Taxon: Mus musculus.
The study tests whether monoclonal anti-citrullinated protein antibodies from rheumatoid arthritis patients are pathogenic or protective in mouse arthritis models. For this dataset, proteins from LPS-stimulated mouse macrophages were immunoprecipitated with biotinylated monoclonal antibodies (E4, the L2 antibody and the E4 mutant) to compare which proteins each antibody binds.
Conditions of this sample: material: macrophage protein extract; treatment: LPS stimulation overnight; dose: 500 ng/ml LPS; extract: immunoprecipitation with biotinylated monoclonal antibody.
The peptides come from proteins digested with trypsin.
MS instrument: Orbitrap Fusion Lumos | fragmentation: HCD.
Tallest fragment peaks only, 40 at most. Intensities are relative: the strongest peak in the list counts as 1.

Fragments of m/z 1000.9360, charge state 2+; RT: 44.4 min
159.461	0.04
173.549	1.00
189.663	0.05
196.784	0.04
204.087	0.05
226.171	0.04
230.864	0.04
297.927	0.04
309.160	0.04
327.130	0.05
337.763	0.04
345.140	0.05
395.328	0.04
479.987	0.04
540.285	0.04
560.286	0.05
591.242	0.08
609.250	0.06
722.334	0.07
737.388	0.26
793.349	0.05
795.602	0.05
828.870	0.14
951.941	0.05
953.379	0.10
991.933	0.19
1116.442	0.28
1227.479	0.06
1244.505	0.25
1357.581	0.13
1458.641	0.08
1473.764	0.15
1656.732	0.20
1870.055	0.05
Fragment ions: 793.349 [y6], 953.379 [y7], 1116.442 [y8], 1244.505 [y9], 1357.581 [y10], 1458.641 [y11], 1656.732 [y13], 828.870 [y13^2], 345.140 [b3], 1227.479 [y9-17], 327.130 [b3-18], 991.933 [p-18^2]
Ranked matches:
1. QTDPTTLQYC[+57.0215]C[+57.0215]LTEDR: very likely, 90%
Modifications: carbamidomethylation on C10 and carbamidomethylation on C11; Elemental formula: C81H129N23O32S2; Monoisotopic mass: 1999.8615 Da; Intensity explained: 40%; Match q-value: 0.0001; Organism: Mus musculus; Measured neutral mass: 1999.857 Da; Stretches of unproven order: Q1-D3, P4-T5, C11-R16